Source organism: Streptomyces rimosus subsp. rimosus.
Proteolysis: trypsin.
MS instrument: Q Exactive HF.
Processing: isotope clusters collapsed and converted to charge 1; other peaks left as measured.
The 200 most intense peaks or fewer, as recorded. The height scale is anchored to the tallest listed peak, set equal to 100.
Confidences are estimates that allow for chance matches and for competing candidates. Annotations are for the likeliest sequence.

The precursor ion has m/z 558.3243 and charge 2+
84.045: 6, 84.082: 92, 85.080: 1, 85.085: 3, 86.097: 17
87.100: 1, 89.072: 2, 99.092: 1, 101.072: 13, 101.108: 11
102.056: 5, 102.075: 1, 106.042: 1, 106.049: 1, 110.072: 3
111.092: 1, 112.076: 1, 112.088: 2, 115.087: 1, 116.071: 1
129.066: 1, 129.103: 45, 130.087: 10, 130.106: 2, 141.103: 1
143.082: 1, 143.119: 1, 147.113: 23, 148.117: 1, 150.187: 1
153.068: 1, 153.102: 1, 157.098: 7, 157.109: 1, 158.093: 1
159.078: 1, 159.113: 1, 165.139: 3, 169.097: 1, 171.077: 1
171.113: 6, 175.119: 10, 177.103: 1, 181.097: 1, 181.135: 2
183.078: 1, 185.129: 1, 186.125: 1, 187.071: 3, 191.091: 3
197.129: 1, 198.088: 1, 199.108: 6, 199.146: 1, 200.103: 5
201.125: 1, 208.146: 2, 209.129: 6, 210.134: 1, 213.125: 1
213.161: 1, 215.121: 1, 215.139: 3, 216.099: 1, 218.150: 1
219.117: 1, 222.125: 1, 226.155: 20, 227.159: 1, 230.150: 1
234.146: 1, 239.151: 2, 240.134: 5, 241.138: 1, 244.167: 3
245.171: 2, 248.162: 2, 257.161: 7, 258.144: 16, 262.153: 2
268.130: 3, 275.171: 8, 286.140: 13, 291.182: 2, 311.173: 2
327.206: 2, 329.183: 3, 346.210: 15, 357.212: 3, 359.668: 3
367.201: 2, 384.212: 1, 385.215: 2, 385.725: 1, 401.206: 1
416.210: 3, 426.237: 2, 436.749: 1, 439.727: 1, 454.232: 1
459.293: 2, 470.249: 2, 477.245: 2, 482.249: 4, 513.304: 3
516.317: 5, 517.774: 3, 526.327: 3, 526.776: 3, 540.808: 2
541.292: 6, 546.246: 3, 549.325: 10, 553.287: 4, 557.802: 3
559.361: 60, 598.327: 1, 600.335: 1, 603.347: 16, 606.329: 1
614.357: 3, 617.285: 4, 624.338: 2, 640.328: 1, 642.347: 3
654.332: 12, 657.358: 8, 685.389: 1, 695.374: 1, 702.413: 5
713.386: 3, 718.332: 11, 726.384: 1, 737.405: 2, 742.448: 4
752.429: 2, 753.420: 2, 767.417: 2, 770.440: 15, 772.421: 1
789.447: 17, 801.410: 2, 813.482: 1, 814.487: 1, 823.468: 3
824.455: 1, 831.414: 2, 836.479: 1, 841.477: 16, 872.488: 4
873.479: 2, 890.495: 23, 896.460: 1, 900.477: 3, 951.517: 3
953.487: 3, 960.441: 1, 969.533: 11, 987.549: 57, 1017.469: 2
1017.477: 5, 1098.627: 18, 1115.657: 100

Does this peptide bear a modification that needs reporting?
None to report.

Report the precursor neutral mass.
M = (m/z − 1.00728) × 2 = 1114.634 Da.

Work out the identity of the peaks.
84.082: imm(K-NH3), 987.549: y10, 129.103: y1-H2O, 147.113: y1, 890.495: y9, 226.155: b2, 86.097: imm(L/I), 789.447: y8, 841.477: b9, 603.347: y6, 258.144: y2-NH3, 346.210: y3, 770.440: b8, 286.140: internal PTS, 101.072: imm(Q), 969.533: b10, 101.108: a1, 130.087: y1-NH3, 549.325: parent-H2O 2+, 657.358: b7, 275.171: y2, 257.161: y2-H2O, 171.113: internal GI, 199.108: internal PT, 209.129: b2-NH3, 84.045: imm(Q-NH3), 702.413: y7, 200.103: internal AQ, 516.317: y5, 742.448: a8, 872.488: y9-H2O, 357.212: internal VSGI, 329.183: b7 2+, 85.085: imm(K-NH3) isotope, 513.304: b5, 268.130: internal PTS-H2O, 823.468: b9-H2O, 753.420: b8-NH3, 208.146: b2-H2O, 130.106: y1-H2O isotope, 752.429: b8-H2O, 459.293: y4, 327.206: b3, 824.455: b9-NH3, 640.328: b7-NH3, 227.159: b2 isotope, 600.335: b6, 148.117: y1 isotope, 436.749: y9-H2O 2+, 181.097: internal PT-H2O, 143.119: internal GI-CO, 772.421: y8-NH3, 185.129: internal IA, 385.725: b8 2+, 685.389: y7-NH3, 813.482: a9, 102.075: imm(Q) isotope, 210.134: b2-NH3 isotope, 87.100: imm(L/I) isotope

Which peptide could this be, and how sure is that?
KPTSVSGIAQK
Estimated probability: 99%

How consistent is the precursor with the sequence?
From the calculated m/z, 558.3246, an error of -0.5 ppm follows.

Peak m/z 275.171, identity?
The peak at m/z 275.171 is assigned to y2, which represents the last 2 residues (QK), charge 1+.